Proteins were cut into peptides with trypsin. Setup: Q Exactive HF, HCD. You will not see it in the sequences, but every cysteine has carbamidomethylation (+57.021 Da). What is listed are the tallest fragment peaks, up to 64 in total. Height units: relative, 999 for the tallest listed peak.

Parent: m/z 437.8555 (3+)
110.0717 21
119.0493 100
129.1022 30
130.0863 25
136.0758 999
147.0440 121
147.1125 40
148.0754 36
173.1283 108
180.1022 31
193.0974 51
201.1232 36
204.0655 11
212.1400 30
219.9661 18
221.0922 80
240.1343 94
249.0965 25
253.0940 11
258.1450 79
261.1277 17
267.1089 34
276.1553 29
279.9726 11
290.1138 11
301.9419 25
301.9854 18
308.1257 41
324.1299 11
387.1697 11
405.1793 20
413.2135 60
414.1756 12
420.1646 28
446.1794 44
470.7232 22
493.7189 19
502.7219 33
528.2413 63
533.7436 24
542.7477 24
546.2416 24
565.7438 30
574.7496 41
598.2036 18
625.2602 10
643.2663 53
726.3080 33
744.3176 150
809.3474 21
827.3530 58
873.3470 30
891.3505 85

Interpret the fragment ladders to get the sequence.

From precursor m/z 437.8555 and charge 3+, the neutral mass comes to 1310.545 Da.

Starting from water plus a proton (19.018), the y series reads from the C-terminus:
y1 147.1125: +128.0947 = K
y2 276.1553: +129.0428 = E
y3 413.2135: +137.0582 = H
y4 528.2413: +115.0278 = D
y5 643.2663: +115.0250 = D
y6 744.3176: +101.0513 = T
y7 891.3505: +147.0329 = M(+15.99)
Mass difference, last y ion to MH+: 420.20 = residues not identified by this step

The b series goes from the N-terminus, and its starting value is a proton (1.007):
b2 221.0922: +220.0849 = a gap that may be G + Y (this step gives no order)
b3 308.1257: +87.0335 = S

From b 308.1257, y 891.3505 and the neutral mass: 113.08 = L/I

Putting the steps together: {220.0849}SLM(ox)TDDHEK. This is not a full sequence. I and L are not distinguished.

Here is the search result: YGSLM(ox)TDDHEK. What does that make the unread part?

220.0849 = YG (calculated 220.085)
The peptide's calculated mass is 1310.545 Da.

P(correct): 0.99
Matched peaks: 136.0758 imm(Y), 744.3176 y6, 173.1283 internal-SL-CO, 891.3505 y7, 221.0922 b2, 258.1450 y2-H2O, 528.2413 y4, 413.2135 y3, 827.3530 y7-CH4SO, 643.2663 y5, 193.0974 a2, 446.1794 y7++, 574.7496 y10++, 308.1257 b3, 147.1125 y1, 201.1232 internal-SL, 267.1089 internal-HE, 726.3080 y6-H2O, 502.7219 y8++, 565.7438 y10-H2O++, 873.3470 y7-H2O, 129.1022 y1-H2O, 276.1553 y2, 130.0863 y1-NH3, 249.0965 internal-HE-H2O, 542.7477 y10-CH4SO++, 546.2416 y9++, 470.7232 y8-CH4SO++, 110.0717 imm(H), 405.1793 internal-GSLM(ox), 493.7189 y8-H2O++, 261.1277 internal-LM(ox), 290.1138 b3-H2O, 253.0940 internal-DH, 625.2602 y5-H2O